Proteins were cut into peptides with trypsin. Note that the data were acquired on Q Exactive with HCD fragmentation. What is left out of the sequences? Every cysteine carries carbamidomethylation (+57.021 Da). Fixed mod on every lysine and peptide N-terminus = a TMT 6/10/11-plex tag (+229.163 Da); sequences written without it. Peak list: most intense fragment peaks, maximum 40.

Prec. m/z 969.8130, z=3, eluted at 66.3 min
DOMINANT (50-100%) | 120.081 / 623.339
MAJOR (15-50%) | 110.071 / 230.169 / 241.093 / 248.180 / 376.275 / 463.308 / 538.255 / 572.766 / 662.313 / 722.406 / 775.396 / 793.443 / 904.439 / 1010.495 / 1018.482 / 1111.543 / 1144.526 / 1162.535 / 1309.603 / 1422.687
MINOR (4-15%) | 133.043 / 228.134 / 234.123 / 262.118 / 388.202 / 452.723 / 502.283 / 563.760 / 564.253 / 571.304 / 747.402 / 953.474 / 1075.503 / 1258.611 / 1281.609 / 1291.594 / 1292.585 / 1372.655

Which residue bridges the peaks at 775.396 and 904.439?
Taking the difference yields 129.043, in agreement with glutamate (E), residue mass 129.043.

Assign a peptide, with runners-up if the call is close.
GNTCLENGSFLLNFTGCAVCSK, 99%

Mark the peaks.
376.275 = y1; 463.308 = y2; 623.339 = y3; 722.406 = y4; 793.443 = y5; 953.474 = y6; 1010.495 = y7; 1111.543 = y8; 1258.611 = y9; 1372.655 = y10; 502.283 = b3; 662.313 = b4; 775.396 = b5; 904.439 = b6; 1018.482 = b7; 1075.503 = b8; 1162.535 = b9; 1309.603 = b10; 1422.687 = b11; 1144.526 = b9-H2O; 1291.594 = b10-H2O; 1292.585 = b10-NH3; 747.402 = a5; 1281.609 = a10; 228.134 = LN internal; 234.123 = NF-CO internal; 262.118 = NF internal; 120.081 = F immonium; 133.043 = C(cam) immonium; 230.169 = tag ion